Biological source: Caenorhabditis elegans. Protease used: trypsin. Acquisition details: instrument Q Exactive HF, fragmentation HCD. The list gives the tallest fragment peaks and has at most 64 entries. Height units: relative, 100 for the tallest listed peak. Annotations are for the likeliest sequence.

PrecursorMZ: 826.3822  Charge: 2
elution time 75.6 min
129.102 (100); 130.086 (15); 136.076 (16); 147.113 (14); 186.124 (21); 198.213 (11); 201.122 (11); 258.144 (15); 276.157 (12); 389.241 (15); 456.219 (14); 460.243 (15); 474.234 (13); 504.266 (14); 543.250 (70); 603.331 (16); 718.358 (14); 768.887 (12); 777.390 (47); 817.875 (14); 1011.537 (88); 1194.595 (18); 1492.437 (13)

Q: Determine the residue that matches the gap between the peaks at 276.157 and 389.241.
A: Difference 113.084, in line with leucine or isoleucine (L/I) (residue mass 113.084).

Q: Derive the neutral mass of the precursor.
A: That works out to 1650.750 Da: (m/z − 1.00728) × 2.

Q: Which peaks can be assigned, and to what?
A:
m/z 147.113: y1
m/z 276.157: y2
m/z 389.241: y3
m/z 504.266: y4
m/z 603.331: y5
m/z 718.358: y6
m/z 1011.537: y9
m/z 474.234: b5
m/z 129.102: y1-H2O
m/z 130.086: y1-NH3
m/z 258.144: y2-H2O
m/z 1194.595: y11-H3PO4
m/z 456.219: b5-H2O
m/z 543.250: b6-H3PO4
m/z 777.390: parent-H3PO4^2+
m/z 817.875: parent-NH3^2+
m/z 186.124: int(GK)

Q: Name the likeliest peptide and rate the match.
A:
- SSGKNS[Phospho]PPVDVDLEK (near certain)